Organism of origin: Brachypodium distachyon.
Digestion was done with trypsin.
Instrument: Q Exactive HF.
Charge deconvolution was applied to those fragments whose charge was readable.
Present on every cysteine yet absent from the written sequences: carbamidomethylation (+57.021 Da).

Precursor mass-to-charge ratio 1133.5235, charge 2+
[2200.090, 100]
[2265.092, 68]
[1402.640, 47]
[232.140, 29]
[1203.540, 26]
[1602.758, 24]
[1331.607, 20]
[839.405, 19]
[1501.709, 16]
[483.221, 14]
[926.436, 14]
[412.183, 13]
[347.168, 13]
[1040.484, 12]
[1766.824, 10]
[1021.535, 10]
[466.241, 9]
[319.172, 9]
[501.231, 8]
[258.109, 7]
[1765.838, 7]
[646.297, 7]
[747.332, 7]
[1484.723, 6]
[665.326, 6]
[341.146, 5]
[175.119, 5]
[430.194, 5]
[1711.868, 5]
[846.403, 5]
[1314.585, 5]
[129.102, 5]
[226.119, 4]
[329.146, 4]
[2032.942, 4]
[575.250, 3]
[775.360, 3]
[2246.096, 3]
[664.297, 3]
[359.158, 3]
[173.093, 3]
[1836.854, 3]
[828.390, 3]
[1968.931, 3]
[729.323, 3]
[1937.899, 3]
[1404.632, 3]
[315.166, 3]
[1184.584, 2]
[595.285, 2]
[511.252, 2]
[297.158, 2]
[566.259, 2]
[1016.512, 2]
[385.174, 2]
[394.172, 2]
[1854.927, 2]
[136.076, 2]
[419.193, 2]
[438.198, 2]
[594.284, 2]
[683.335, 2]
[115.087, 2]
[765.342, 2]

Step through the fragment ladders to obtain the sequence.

The precursor appears at m/z 1133.5235 with charge 2+; its neutral mass is 2265.032 Da.

The y series is read from the C-terminus and starts from water plus a proton (19.018):
y1 175.119: +156.101 = R
y2 232.140: +57.021 = G
y3 319.172: +87.032 = S
y4 466.241: +147.069 = F
y5 595.285: +129.044 = E
y7 839.405: +244.120 = a gap, perhaps F + P, or L/I + M
y8 926.436: +87.031 = S
y9 1040.484: +114.048 = N
y10 1203.540: +163.056 = Y
y11 1331.607: +128.067 = Q
y12 1402.640: +71.033 = A
y13 1501.709: +99.069 = V
y14 1602.758: +101.049 = T
y16 1836.854: +234.096 = a gap, perhaps A + Y, or F + S, or H + P
y17 1937.899: +101.045 = T
Last y ion to whole peptide (MH+): 328.14 = residues not identified by this step

b ions, from the N-terminus, starting at a proton (1.007):
b? 258.109: +257.102 = a gap, perhaps A + W, or C(+57.02) + P, or E + Q
b? 329.146: +71.037 = A
b? 430.194: +101.048 = T
b? 501.231: +71.037 = A
b? 664.297: +163.066 = Y
b? 765.342: +101.045 = T

From these steps alone: [257.102]ATAYTVAQYNS[244.120]EFSGR.

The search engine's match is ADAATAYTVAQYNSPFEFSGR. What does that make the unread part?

257.102 Da is ADA, whose residues add up to 257.101.
244.120 Da is PF, whose residues add up to 244.121.
Whole peptide: calculated 2265.034 Da, measured 2265.032.

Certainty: 99%
Peak identities: Imm-Y 136.076 | internal AT 173.093 | y1 175.119 | y2 232.140 | b3 258.109 | internal AATA 315.166 | y3 319.172 | b4 329.146 | internal DAAT 359.158 | b5-H2O 412.183 | b5 430.194 | y4 466.241 | b6-H2O 483.221 | b6 501.231 | y5 595.285 | b7 664.297 | b8-H2O 747.332 | b8 765.342 | y7 839.405 | b9-H2O 846.403 | y8 926.436 | y9 1040.484 | y10 1203.540 | y11-NH3 1314.585 | y11 1331.607 | y12 1402.640 | y13 1501.709 | y14 1602.758 | y16 1836.854 | y17 1937.899